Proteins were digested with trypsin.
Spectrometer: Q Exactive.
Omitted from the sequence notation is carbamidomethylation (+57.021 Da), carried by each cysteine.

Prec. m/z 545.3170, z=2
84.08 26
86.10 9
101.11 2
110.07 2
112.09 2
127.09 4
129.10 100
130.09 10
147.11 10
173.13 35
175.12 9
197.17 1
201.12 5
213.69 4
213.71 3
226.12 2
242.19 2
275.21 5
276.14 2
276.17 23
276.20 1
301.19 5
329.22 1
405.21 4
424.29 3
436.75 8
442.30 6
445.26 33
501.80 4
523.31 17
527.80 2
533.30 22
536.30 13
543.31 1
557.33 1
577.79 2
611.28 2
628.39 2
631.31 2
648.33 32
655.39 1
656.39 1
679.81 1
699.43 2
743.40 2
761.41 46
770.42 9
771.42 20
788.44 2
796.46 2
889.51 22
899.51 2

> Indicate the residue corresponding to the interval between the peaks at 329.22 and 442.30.
The residue mass of leucine or isoleucine (L/I) is 113.08, which matches the gap of 113.08.

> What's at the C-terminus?
R, arginine.

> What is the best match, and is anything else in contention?
SLKLDKETR
Reliability: 0.99

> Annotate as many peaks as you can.
84.08 -> imm(K-17), 86.10 -> imm(L/I), 101.11 -> imm(K), 112.09 -> imm(R-17), 173.13 -> a2, 175.12 -> y1, 201.12 -> b2, 242.19 -> int. LK, 276.17 -> y2, 329.22 -> b3, 405.21 -> y3, 424.29 -> b4-18, 436.75 -> y7-17^2+, 442.30 -> b4, 445.26 -> y7^2+, 501.80 -> y8^2+, 533.30 -> y4, 557.33 -> b5, 631.31 -> y5-17, 648.33 -> y5, 743.40 -> y6-18, 761.41 -> y6, 796.46 -> b7-18, 889.51 -> y7